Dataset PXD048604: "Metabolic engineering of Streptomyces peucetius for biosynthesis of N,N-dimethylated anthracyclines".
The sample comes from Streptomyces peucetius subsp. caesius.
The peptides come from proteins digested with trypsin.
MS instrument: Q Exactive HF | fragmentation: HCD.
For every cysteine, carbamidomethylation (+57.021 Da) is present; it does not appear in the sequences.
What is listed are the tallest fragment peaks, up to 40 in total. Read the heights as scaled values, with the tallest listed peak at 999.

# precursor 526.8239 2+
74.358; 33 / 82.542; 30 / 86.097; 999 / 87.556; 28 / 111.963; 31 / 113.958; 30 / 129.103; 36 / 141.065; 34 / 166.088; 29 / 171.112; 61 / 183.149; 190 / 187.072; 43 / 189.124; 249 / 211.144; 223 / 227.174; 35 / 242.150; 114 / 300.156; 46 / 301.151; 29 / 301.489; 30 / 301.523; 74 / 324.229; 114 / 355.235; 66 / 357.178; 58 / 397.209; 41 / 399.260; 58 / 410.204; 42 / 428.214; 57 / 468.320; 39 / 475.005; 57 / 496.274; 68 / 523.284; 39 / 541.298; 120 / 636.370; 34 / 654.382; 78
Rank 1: ADLGALLPILG
Est. probability: 0.99
Lower-ranked matches: none found
Modified residues: none; Theoretical neutral mass: 1051.6277 Da; Precursor error: +5.2 ppm; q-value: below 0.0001; Taxon: Streptomyces peucetius; Order not fixed by the main ion series: A1-D2, P8-I9, L10-G11
Fragment annotation:
ion	m/z
imm. L/I	86.097
y_2-H2O	171.112
internal LP-CO	183.149
b_2	187.072
y_2	189.124
internal LP	211.144
internal LL	227.174
internal LGA	242.150
b_3	300.156
internal LLP	324.229
internal LGAL	355.235
b_4	357.178
y_4	399.260
b_5-H2O	410.204
b_5	428.214
b_6-H2O	523.284
b_6	541.298
b_7-H2O	636.370
b_7	654.382